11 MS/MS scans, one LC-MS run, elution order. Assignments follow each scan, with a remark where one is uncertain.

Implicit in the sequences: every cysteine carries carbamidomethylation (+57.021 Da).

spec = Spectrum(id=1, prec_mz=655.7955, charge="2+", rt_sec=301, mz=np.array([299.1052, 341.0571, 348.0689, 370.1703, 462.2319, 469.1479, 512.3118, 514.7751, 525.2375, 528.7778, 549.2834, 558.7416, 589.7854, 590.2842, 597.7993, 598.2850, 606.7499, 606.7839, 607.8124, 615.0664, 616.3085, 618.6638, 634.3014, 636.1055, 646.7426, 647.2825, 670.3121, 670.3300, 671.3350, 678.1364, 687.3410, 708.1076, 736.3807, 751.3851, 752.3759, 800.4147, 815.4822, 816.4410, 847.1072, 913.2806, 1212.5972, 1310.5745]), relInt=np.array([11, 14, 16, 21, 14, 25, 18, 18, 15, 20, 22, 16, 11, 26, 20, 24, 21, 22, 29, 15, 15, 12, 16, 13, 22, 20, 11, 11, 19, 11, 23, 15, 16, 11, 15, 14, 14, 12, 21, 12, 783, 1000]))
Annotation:
y4: 462.2319
y5 +Q: 590.2842
y6 +P: 687.3410
y10++: 514.7751
y6-NH3: 670.3121
b8-H3PO4: 751.3851
precursor-NH3++: 647.2825
precursor: 1310.5745
First choice: S(ph)DGGVKPQSNNK
Confidence in the match: 90%
Other possibilities: n/a

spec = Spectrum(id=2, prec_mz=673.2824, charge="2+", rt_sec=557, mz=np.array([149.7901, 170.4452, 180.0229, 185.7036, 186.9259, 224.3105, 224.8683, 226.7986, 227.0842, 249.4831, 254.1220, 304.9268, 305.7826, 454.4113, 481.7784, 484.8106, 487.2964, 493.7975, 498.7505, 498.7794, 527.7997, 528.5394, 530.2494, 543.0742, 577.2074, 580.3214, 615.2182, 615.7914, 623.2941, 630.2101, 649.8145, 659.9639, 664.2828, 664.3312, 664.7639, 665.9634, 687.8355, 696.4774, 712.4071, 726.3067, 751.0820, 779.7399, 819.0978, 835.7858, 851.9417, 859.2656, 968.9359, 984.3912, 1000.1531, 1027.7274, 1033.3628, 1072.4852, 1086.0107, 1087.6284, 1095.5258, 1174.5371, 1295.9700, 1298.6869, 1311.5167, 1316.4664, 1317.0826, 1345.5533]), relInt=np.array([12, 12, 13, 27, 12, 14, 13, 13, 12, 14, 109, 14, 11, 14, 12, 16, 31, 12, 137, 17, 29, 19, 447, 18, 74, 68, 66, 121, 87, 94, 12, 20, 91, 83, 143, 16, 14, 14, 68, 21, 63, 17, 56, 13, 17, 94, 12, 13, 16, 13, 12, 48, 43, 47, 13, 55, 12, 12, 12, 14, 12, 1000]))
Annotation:
y4: 487.2964
y6 +PQ: 712.4071
b7: 859.2656
y9-H3PO4++: 530.2494
precursor-H2O++: 664.2828
precursor-NH3++: 664.7639
precursor: 1345.5533
First choice: TST(ph)PS(ph)PQPSKR
Confidence in the match: 50%
Other possibilities: T(ph)STPS(ph)PQPSKR [10%]; T(ph)ST(ph)PSPQPSKR [5%]; TS(ph)TPS(ph)PQPSKR [5%]
The fragments leave the site open.

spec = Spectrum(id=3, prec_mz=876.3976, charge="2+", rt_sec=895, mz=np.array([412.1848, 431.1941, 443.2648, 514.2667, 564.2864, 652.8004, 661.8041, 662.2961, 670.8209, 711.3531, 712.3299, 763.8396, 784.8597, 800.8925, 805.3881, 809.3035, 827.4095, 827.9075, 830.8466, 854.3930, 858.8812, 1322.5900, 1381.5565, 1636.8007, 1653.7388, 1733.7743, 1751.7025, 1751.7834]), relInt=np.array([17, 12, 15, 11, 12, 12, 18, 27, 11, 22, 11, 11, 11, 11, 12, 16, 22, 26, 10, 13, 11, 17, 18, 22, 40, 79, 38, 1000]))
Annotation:
y4: 443.2648
y12: 1322.5900
y12++: 661.8041
y13++ +T: 712.3299
b8: 809.3035
y11-H3PO4++: 564.2864
y12-H2O++: 652.8004
b5-H2O: 412.1848
precursor-H3PO4++: 827.4095
precursor: 1751.7834
precursor-H3PO4++ 13C: 827.9075
First choice: SPGSTPTT(ph)PTSSQAPQK
Confidence in the match: 70%
Other possibilities: SPGSTPT(ph)TPTSSQAPQK [15%]
The fragments leave the site open.

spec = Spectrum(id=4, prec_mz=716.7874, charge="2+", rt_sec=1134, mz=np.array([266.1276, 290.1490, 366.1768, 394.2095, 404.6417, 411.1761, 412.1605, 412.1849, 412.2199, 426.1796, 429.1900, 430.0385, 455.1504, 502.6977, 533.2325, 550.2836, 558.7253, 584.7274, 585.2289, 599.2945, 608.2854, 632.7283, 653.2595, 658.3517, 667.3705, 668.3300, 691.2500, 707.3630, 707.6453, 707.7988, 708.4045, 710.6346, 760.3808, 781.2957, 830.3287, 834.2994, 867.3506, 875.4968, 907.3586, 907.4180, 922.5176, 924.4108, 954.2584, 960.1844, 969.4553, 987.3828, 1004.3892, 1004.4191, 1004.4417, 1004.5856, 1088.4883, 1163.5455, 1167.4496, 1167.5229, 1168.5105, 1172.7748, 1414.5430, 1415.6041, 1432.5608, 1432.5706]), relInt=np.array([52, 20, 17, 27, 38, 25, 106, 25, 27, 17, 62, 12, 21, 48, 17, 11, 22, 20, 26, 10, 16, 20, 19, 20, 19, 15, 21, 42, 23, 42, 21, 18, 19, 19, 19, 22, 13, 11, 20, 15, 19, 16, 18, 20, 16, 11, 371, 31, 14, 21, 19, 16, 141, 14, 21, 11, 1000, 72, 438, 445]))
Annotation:
y2 +DR: 290.1490
y8: 1004.3892
y8++: 502.6977
y9 +Y: 1167.4496
b2 +QH: 266.1276
b3 +Y: 429.1900
y4-NH3: 533.2325
b3-H2O: 411.1761
b3-NH3: 412.1605
b6-H2O++: 404.6417
precursor: 1432.5706
First choice: QHYPY(ph)GGPYDR
Confidence in the match: 85%
Other possibilities: n/a

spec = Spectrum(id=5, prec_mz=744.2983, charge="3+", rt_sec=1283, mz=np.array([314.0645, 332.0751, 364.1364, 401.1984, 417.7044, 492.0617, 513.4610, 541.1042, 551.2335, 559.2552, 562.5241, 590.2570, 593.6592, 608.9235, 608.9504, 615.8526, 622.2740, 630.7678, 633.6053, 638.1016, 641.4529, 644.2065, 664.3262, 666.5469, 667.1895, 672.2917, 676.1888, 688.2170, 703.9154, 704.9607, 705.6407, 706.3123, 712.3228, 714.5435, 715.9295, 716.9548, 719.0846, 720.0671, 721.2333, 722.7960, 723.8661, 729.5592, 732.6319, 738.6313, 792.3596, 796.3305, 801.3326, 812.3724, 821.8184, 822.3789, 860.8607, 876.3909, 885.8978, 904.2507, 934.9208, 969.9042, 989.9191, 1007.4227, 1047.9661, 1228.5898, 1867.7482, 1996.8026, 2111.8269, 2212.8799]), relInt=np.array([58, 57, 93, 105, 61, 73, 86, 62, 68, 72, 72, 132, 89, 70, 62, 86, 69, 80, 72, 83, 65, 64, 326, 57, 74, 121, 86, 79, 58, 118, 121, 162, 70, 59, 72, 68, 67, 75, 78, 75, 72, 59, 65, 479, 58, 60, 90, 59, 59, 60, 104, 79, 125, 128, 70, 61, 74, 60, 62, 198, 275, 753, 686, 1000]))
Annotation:
y3 +EDT: 364.1364
y7: 904.2507
y14++: 821.8184
b7: 801.3326
b11: 1228.5898
b12++ +V: 664.3262
b16: 1867.7482
b17 +E: 1996.8026
b18 +D: 2111.8269
b14-H2O++: 796.3305
b15-H2O++: 860.8607
b17-H2O++: 989.9191
b18-H3PO4++: 1007.4227
precursor-NH3+++: 738.6313
First choice: ERDTSPDKGELVS(ph)DEEEDT
Confidence in the match: 90%
Other possibilities: n/a

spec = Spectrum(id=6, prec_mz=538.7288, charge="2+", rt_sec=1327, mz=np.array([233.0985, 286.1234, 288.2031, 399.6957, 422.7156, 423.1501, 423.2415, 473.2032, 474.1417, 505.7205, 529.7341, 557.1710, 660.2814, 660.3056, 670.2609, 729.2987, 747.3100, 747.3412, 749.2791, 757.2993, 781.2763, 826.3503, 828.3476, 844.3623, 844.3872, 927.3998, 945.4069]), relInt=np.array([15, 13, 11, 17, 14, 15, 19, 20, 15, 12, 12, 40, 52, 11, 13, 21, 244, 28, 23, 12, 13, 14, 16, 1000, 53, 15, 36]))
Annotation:
y2 +IR: 288.2031
y4 +Y(ph)E: 660.2814
y5 +S: 747.3100
y6 +P: 844.3623
y7 +T: 945.4069
y7++: 473.2032
b2 +MT: 233.0985
y5-H2O: 729.2987
y6-H2O: 826.3503
y7-H2O: 927.3998
First choice: MTPSY(ph)EIR
Confidence in the match: 99%
Other possibilities: n/a

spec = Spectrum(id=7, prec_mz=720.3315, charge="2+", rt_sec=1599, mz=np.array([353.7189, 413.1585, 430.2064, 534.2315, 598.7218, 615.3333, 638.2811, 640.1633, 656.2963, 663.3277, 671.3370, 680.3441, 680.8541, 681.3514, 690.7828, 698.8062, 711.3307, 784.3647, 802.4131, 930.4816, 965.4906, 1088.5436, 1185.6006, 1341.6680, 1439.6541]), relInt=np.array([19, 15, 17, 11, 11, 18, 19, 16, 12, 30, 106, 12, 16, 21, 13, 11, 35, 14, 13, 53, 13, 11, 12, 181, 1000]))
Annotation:
y6: 784.3647
b4: 430.2064
b6 +PE: 656.2963
b6-H2O: 638.2811
precursor-H3PO4++: 671.3370
precursor-H2O++: 711.3307
precursor: 1439.6541
First choice: DRASPES(ph)LDLTR
Confidence in the match: 40%
Other possibilities: DRASPESLDLT(ph)R [10%]; DRAS(ph)PESLDLTR [5%]
The fragments leave the site open.

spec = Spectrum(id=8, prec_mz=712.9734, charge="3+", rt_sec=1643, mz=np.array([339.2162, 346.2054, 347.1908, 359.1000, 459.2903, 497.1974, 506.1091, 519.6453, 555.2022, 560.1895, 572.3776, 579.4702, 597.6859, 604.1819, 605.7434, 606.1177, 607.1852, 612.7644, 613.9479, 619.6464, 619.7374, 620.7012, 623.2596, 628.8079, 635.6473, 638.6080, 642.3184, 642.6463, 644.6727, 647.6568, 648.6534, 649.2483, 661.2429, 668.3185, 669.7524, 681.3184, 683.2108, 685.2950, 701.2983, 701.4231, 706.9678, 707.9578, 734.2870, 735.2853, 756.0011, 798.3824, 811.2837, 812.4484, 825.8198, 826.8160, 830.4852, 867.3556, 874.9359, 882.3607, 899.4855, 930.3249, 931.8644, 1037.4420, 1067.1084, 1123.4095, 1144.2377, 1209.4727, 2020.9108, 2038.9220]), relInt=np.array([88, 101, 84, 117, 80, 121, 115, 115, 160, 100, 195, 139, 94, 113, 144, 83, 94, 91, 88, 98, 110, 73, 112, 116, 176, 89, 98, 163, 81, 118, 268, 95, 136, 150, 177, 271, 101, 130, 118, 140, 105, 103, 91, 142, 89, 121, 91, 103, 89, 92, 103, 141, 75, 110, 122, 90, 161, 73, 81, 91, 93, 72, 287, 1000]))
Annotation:
y3 +AQK: 346.2054
y4 +L: 459.2903
y5 +I: 572.3776
y6 +E: 701.4231
b7: 882.3607
b15++: 931.8644
y7-H2O: 812.4484
b8-H2O++: 497.1974
b10-H3PO4: 1209.4727
b11-H3PO4++: 669.7524
b12-H3PO4++: 734.2870
precursor-H2O+++: 706.9678
First choice: S(ph)LKESEQES(ph)EEEILAQK
Confidence in the match: 35%
Other possibilities: SLKES(ph)EQES(ph)EEEILAQK [35%]; S(ph)LKES(ph)EQESEEEILAQK [20%]
The fragments leave the site open.

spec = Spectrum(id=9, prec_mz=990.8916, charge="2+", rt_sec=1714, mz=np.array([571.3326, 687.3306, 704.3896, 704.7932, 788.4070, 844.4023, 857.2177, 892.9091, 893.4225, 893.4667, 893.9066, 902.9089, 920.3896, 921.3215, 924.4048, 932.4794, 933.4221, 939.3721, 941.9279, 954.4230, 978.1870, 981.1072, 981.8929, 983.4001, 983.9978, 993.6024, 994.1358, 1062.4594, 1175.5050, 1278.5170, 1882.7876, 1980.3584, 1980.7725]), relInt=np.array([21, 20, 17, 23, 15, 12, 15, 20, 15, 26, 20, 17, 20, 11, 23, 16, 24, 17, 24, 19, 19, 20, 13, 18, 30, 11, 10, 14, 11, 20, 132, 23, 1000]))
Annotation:
y7: 844.4023
y10 +DSE: 1175.5050
b7: 921.3215
precursor-H2O++: 981.8929
precursor: 1980.7725
First choice: RTS(ph)S(ph)TLDSEGTFNSYR
Confidence in the match: 15%
Other possibilities: RT(ph)SS(ph)TLDSEGTFNSYR [10%]; RTSS(ph)T(ph)LDSEGTFNSYR [10%]; RTS(ph)ST(ph)LDSEGTFNSYR [10%]
The fragments leave the site open.

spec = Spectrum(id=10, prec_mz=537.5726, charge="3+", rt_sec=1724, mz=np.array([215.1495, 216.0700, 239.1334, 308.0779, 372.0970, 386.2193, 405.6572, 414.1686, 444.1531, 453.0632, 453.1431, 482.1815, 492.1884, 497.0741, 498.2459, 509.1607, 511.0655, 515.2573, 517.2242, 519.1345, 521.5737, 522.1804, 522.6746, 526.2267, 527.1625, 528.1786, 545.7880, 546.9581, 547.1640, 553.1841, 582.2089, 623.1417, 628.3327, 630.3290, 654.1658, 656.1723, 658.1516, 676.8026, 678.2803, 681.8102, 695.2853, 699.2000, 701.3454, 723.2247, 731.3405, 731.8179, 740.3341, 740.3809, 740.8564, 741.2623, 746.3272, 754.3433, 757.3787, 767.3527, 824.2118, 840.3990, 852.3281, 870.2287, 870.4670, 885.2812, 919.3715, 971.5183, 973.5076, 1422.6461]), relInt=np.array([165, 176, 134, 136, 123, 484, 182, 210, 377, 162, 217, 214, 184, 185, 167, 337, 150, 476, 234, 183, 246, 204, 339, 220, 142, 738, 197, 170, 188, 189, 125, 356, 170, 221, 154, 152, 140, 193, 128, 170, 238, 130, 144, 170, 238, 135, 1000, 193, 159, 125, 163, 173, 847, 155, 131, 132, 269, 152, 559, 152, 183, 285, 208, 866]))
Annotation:
y3 +PNR: 386.2193
y4 +E: 515.2573
y5 +L: 628.3327
y6 +E: 757.3787
y7 +I: 870.4670
y8 +T: 971.5183
y11 +AY(ph)H: 1422.6461
y12++ +G: 740.3341
b8++: 492.1884
y9-H2O++: 545.7880
y12-H2O++: 731.3405
y12-NH3++: 731.8179
b6-H2O: 723.2247
int. GAY(ph): 372.0970
int. AY(ph)HT: 553.1841
First choice: MGAY(ph)HTIELEPNR
Confidence in the match: 98%
Other possibilities: n/a

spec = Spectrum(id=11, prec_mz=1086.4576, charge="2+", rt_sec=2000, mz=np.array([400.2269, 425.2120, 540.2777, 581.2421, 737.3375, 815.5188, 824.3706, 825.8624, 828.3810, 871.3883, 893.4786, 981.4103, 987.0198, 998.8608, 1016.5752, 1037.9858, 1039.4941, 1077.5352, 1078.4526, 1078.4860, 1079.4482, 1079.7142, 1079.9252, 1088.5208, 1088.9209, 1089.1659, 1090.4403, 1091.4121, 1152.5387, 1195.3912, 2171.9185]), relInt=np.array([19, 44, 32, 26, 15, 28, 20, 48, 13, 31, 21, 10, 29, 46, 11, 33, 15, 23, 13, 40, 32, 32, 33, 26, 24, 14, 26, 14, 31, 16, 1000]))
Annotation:
y3 +PQR: 400.2269
y4 +T(ph): 581.2421
y6 +GV: 737.3375
y7 +S: 824.3706
b6: 540.2777
b5-H2O: 425.2120
precursor: 2171.9185
First choice: GGLNTPLHES(ph)DFSGVT(ph)PQR
Confidence in the match: 55%
Other possibilities: GGLNT(ph)PLHESDFSGVT(ph)PQR [35%]
The fragments leave the site open.

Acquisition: Biological source: Homo sapiens. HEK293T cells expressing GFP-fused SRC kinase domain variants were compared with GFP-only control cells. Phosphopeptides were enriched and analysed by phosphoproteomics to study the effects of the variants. The sample: strain: HEK293T; material: cell lysate; extract: TiO2 phosphopeptide enrichment. The enzyme used for digestion was trypsin.